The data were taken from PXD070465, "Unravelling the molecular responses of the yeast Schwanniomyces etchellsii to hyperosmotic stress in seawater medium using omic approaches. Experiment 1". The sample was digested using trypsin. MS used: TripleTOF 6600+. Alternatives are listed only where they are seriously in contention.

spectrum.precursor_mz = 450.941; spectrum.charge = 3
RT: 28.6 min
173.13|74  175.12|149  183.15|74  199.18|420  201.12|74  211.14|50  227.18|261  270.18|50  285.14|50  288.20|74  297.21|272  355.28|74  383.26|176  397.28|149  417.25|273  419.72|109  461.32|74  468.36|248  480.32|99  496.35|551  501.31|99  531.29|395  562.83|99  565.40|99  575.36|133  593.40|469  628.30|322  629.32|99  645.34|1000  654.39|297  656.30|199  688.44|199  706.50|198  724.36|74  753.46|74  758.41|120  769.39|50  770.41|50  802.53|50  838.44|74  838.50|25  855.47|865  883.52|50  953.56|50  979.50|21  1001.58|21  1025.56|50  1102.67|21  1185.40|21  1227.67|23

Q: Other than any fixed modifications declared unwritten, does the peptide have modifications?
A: No modification to report.

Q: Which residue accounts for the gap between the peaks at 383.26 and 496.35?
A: A gap of 113.09 fits leucine or isoleucine (L/I), residue mass 113.08.

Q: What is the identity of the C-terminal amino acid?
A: The residue is arginine (R).

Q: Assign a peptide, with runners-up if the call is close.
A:
1) LLVGLPINNELR - 0.99

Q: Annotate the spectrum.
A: 645.34 [y5] | 855.47 [y7] | 496.35 [b5] | 593.40 [b6] | 199.18 [a2] | 531.29 [y4] | 628.30 [y5-NH3] | 417.25 [y3] | 227.18 [b2] | 706.50 [b7] | 383.26 [b4] | 175.12 [y1] | 758.41 [y6] | 419.72 [y7-NH3²⁺] | 562.83 [y10²⁺] | 288.20 [y2] | 838.44 [y7-NH3] | 270.18 [LVG internal] | 802.53 [b8-H2O] | 1025.56 [y9]